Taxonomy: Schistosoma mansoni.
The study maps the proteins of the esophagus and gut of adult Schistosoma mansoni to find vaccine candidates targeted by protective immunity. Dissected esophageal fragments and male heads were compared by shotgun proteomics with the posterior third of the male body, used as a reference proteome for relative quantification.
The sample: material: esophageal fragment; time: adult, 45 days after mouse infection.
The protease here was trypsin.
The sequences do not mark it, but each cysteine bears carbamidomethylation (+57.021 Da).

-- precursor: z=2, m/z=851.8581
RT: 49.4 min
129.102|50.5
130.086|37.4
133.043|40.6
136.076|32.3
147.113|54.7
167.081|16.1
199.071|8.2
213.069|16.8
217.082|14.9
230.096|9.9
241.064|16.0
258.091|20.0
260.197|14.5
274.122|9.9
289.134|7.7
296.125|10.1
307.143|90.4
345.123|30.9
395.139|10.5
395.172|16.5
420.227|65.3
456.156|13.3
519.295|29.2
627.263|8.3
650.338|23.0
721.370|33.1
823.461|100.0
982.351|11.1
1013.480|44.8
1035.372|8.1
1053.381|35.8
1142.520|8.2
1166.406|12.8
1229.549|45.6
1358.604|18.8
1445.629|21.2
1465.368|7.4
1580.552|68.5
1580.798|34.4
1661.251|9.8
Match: CPSESEYEAMVLCK [0.99]
Molecular formula: C70H111N17O26S3; Cleavages seen: 11 of 13; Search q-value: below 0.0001
Fragment annotation: 129.102 = y_1-H2O; 130.086 = y_1-NH3; 133.043 = a_1; 136.076 = imm(Y); 147.113 = y_1; 199.071 = internal-SE-H2O; 217.082 = internal-SE; 230.096 = a_2; 258.091 = b_2; 274.122 = internal-LC; 289.134 = y_2-H2O; 307.143 = y_2; 345.123 = b_3; 420.227 = y_3; 456.156 = b_4-H2O; 519.295 = y_4; 650.338 = y_5; 721.370 = y_6; 982.351 = b_8; 1013.480 = y_8; 1035.372 = b_9-H2O; 1053.381 = b_9; 1142.520 = y_9; 1166.406 = b_10-H2O; 1229.549 = y_10; 1358.604 = y_11; 1445.629 = y_12